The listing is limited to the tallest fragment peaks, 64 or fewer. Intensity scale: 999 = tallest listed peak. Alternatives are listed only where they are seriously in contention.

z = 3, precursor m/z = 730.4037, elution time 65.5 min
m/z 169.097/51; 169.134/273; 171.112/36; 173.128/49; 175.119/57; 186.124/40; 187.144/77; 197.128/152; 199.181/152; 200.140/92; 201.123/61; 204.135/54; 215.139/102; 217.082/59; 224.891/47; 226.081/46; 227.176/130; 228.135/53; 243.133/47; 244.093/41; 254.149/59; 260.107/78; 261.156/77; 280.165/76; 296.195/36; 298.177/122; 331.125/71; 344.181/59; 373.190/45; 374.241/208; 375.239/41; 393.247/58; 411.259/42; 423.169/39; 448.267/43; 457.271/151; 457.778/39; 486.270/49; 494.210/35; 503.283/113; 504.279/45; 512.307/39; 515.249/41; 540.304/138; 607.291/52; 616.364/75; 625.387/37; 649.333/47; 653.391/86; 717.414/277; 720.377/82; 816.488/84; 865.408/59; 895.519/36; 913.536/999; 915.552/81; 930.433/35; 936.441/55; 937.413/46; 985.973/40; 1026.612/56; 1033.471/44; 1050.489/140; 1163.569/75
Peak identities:
y9	913.536
y7	717.414
PV-CO internal	169.134
y4	374.241
a2	199.181
PV internal	197.128
y9++	457.271
b9	1050.489
PVTLE internal	540.304
b2	227.176
PVT internal	298.177
y5	503.283
TL internal	215.139
NI-CO internal	200.140
PVTLEL internal	653.391
y8	816.488
b6	720.377
MQ internal	260.107
y3	261.156
TL-CO internal	187.144
PVT-H2O internal	280.165
y6	616.364
b10	1163.569
SEN internal	331.125
VT internal	201.123
SE internal	217.082
TLE internal	344.181
y10	1026.612
b8	936.441
y2	204.135
NI internal	228.135
b4	486.270
VT-CO internal	173.128
b5	649.333
LE internal	243.133
EN-H2O internal	226.081
IMQ internal	373.190
b9-NH3	1033.471
y9-H2O++	448.267
IPVT internal	411.259
EN internal	244.093
y2-H2O	186.124
MQY internal	423.169
y9-H2O	895.519
LG internal	171.112
MQYA internal	494.210
Peptide: LIMQYASENIIPVTLELGGK
Confidence: 0.99
PTMs: none; Theoretical neutral mass: 2188.1813 Da; Error: +3.6 ppm; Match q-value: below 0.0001; Protein match: Aldehyde dehydrogenase family protein (OGH68_24875, A0ABY6IBK7); Protein positions: 247-266; Protein's organism: Streptomyces peucetius; Precursor neutral mass: 2188.189 Da; Order not fixed by the main ion series: M3-Q4, S7-E8, G19-K20

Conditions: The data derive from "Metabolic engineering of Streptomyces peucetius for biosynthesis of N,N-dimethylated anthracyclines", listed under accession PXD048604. In terms of species, the sample is from Streptomyces peucetius subsp. caesius. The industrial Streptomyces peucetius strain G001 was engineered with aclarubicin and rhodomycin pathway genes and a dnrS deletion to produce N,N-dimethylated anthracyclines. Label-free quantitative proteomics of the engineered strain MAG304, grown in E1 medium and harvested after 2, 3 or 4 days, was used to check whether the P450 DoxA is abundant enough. Digest: trypsin. Instrument = Q Exactive HF; fragmentation = HCD.